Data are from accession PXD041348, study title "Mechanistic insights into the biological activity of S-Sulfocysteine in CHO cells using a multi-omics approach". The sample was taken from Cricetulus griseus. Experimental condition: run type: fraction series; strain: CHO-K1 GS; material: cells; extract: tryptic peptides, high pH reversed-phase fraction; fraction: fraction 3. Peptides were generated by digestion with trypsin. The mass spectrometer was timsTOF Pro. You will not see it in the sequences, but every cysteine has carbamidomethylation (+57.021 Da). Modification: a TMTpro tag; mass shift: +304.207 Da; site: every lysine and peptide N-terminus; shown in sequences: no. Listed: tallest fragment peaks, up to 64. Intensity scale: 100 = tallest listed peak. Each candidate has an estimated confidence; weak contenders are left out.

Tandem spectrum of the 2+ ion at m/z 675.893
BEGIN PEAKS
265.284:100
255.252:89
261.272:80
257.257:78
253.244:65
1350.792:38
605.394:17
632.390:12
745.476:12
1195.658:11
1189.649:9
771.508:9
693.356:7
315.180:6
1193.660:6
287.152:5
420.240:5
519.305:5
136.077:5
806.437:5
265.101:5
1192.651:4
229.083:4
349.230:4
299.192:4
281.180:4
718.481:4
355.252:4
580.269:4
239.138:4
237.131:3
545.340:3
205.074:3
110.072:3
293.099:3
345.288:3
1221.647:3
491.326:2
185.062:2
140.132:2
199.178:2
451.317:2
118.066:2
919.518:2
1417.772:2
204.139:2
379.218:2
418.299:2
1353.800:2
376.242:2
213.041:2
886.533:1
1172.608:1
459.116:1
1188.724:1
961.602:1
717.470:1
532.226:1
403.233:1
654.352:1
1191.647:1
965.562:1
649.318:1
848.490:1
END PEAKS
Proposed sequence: CDIIIISGR [high, 90%]
Elemental formula: C52[13C]7H104N14[15N]2O17S
Calculated mass: 1349.7662 Da
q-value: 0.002
Precursor neutral mass: 1349.771 Da
Order taken from the database: I6-R9
Peak labels:
BEGIN PEAKS
265.284:100 = ?
255.252:89 = ?
261.272:80 = ?
257.257:78 = ?
253.244:65 = ?
1350.792:38 = ?
605.394:17 = ?
632.390:12 = ?
745.476:12 = ?
1195.658:11 = ?
1189.649:9 = ?
771.508:9 = y7
693.356:7 = b3
315.180:6 = ?
1193.660:6 = ?
287.152:5 = ?
420.240:5 = ?
519.305:5 = ?
136.077:5 = ?
806.437:5 = b4
265.101:5 = ?
1192.651:4 = ?
229.083:4 = ?
349.230:4 = ?
299.192:4 = ?
281.180:4 = ?
718.481:4 = ?
355.252:4 = ?
580.269:4 = b2
239.138:4 = ?
237.131:3 = ?
545.340:3 = y5
205.074:3 = ?
110.072:3 = ?
293.099:3 = ?
345.288:3 = ?
1221.647:3 = ?
491.326:2 = ?
185.062:2 = ?
140.132:2 = ?
199.178:2 = ?
451.317:2 = ?
118.066:2 = ?
919.518:2 = b5
1417.772:2 = ?
204.139:2 = ?
379.218:2 = ?
418.299:2 = ?
1353.800:2 = ?
376.242:2 = ?
213.041:2 = ?
886.533:1 = y8
1172.608:1 = ?
459.116:1 = ?
1188.724:1 = ?
961.602:1 = ?
717.470:1 = ?
532.226:1 = ?
403.233:1 = ?
654.352:1 = ?
1191.647:1 = ?
965.562:1 = ?
649.318:1 = ?
848.490:1 = ?
END PEAKS
Likely interfering peptide: DVLIPGK/2 at m/z 675.44, with y1 = 451.317, b2 = 519.305, y3 = 605.394, b3 = 632.390, y4 = 718.481, b4 = 745.476